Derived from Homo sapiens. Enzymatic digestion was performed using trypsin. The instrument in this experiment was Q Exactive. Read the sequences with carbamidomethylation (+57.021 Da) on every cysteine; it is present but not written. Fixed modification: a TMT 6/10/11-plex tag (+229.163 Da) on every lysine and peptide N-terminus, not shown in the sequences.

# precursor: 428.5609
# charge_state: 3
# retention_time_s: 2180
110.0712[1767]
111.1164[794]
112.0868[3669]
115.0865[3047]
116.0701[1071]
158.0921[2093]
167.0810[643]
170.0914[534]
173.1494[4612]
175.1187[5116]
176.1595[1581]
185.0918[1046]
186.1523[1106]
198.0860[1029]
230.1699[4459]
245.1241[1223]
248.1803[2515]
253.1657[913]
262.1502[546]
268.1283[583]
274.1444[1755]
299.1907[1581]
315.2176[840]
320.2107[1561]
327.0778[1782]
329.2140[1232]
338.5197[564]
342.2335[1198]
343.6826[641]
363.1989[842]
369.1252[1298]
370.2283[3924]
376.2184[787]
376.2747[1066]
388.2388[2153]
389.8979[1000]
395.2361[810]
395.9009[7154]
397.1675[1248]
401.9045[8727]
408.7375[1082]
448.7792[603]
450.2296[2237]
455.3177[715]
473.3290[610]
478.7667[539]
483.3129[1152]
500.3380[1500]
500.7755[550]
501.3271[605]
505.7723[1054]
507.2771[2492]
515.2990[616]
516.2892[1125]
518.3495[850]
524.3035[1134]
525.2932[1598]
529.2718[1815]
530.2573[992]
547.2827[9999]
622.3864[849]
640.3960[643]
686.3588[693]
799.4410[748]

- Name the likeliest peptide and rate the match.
  S[Phospho]ALRPSTSR
Confidence in the match: confident, 99%

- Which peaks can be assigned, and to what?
  y5 at 547.2827, p-H3PO4(3+) at 395.9009, y1 at 175.1187, intact tag at 230.1699, b2-H3PO4 at 370.2283, imm R-NH3 at 112.0868, y4 at 450.2296, y1-NH3 at 158.0921, y5-H2O at 529.2718, y5(2+) at 274.1444, b4-H3PO4(2+) at 320.2107, b1 at 397.1675, y2-NH3 at 245.1241, b3-H3PO4 at 483.3129, y7(2+) at 408.7375, y5-NH3 at 530.2573, y3 at 363.1989, y7-NH3 at 799.4410, y6-NH3 at 686.3588, y6-NH3(2+) at 343.6826, y2 at 262.1502

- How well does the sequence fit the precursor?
  The m/z calculates to 428.5605, so the error is +0.9 ppm.

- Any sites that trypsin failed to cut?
  None.

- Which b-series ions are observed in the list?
  b1.